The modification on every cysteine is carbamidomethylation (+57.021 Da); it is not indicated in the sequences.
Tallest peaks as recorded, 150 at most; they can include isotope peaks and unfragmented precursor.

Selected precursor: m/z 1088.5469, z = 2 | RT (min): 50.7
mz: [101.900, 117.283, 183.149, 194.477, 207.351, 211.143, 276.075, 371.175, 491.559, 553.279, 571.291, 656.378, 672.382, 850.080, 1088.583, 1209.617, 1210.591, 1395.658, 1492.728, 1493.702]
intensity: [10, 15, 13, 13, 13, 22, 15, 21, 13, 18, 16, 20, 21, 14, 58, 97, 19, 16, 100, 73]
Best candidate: LPLCSLPGEPGNGPDQQLQR
Estimated probability: 90%
Next best: n/a
Monoisotopic mass: 2175.0743 Da; Explained intensity: 55%; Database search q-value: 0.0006; Protein: Ataxin-7-like protein 3B (ATXN7L3B, Q96GX2); Residues: 72-91; Species: Homo sapiens; Precursor neutral mass: 2175.079 Da; Order not shown by the fragments: L1-P2, L3-S5, G8-E9, P10-D15, Q16-R20
Peak identities: 183.149 a2 | 211.143 b2 | 371.175 PLC internal | 553.279 b5-18 | 571.291 b5 | 672.382 y5 | 1209.617 y11 | 1395.658 y13 | 1492.728 y14

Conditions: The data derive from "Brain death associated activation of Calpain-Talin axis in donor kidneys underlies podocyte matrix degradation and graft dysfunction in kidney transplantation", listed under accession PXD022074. The sample comes from Homo sapiens. Conditions of this sample: run type: fraction series; material: kidney cortex biopsy, pooled; fraction: gel slice 23. Enzymatic digestion was performed using trypsin. MS used: Q Exactive HF.